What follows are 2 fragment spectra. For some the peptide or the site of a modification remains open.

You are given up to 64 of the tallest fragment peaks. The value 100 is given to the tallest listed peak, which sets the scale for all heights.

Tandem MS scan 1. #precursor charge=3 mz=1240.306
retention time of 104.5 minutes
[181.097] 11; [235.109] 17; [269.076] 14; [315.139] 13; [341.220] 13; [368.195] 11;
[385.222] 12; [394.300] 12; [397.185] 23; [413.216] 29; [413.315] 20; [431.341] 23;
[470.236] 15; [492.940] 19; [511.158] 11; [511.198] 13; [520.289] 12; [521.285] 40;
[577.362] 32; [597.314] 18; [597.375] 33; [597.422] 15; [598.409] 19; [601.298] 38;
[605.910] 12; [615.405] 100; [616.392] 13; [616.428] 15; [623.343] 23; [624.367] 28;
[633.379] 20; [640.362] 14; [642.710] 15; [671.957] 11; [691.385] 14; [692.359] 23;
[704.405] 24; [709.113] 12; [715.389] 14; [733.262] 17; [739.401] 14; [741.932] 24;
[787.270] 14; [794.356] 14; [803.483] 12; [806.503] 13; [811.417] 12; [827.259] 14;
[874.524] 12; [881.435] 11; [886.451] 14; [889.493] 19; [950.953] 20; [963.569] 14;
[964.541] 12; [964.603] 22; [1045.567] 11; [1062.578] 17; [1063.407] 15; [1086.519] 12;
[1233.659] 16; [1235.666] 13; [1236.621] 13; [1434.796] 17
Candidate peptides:
1) QGGAVPIGIGIGNADISEM[Oxidation]QTISFIPDFAVAIPTFR	90%
Fragment ions: y4 = 520.29, y5 = 633.38, y6 = 704.41, y7 = 803.48, y8 = 874.52, y11 = 1233.66, b5 = 413.22, b7 = 623.34, b11 = 963.57, y16-17(2+) = 889.49, a5 = 385.22

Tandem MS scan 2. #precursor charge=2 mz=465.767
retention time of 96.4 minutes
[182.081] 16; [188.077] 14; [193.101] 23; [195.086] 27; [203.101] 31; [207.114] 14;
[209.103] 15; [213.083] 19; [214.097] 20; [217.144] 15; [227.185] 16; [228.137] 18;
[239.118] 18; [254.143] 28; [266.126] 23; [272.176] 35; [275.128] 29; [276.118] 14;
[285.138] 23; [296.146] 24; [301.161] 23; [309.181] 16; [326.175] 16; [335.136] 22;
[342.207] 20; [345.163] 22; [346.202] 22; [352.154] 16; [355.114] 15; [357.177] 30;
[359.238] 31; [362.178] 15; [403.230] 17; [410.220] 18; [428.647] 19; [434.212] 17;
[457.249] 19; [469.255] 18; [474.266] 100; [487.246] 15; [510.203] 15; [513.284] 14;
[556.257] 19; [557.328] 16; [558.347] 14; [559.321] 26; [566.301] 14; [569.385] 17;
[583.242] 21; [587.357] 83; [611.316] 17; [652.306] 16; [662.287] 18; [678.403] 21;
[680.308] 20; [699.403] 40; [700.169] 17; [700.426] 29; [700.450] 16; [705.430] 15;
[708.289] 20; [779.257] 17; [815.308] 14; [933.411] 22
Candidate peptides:
1) ETLLDAIR	75%
Fragment ions: y3 = 359.24, y4 = 474.27, y5 = 587.36, y6 = 700.43, y3-17 = 342.21, b2-18 = 213.08, b3-18 = 326.18, a2 = 203.10, prec-17(2+) = 457.25

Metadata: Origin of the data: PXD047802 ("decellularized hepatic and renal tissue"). The sample analysed here came from Mus musculus. Proteins were subjected to digestion with trypsin. Run on impact II.